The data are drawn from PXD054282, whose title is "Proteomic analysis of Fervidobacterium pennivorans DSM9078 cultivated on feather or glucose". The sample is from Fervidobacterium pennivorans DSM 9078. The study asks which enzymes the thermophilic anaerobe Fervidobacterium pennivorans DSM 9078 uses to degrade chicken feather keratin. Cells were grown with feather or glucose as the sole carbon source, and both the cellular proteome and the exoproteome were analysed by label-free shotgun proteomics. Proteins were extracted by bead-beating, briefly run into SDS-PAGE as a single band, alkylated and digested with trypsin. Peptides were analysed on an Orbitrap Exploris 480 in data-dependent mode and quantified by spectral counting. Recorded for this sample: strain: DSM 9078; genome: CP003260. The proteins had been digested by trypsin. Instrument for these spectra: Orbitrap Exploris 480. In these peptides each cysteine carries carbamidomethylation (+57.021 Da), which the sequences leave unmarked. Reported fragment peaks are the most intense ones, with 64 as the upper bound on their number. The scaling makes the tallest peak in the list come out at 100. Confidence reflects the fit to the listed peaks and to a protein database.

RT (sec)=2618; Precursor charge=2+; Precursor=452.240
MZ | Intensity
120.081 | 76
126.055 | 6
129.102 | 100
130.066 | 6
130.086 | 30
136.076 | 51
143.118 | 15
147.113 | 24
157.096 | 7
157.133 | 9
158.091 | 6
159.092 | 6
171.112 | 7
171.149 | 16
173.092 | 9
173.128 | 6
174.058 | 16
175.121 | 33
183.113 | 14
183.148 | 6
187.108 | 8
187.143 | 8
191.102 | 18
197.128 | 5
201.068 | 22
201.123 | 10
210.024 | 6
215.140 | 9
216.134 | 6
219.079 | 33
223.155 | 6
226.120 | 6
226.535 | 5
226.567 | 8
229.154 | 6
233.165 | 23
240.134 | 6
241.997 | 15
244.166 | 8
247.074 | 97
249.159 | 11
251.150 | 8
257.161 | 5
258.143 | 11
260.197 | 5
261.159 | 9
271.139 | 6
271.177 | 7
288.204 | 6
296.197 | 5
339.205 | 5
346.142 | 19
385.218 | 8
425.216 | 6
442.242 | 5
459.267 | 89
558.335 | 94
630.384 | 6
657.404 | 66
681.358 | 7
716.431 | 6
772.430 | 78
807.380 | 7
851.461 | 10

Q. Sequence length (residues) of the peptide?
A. A total of 8 residues.

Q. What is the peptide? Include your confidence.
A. MDVVGNLR
Probability: 99%

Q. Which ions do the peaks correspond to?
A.
175.121,y1
288.204,y2
459.267,y4
558.335,y5
657.404,y6
772.430,y7
247.074,b2
346.142,b3
158.091,y1-17
271.177,y2-17
385.218,y3-17
442.242,y4-17
219.079,a2
129.102,internal-VG-28
157.096,internal-VG
271.139,internal-VGN

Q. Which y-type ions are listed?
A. y1, y2, y4, y5, y6 and y7.

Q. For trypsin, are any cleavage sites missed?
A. Missed sites: 0.

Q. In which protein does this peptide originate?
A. Single-stranded-DNA-specific exonuclease RecJ (Ferpe_0661, H9UB96), residues 537 to 544.

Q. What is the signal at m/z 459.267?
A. For m/z 459.267, the assignment is y4: the last 4 residues (GNLR), charge 1+.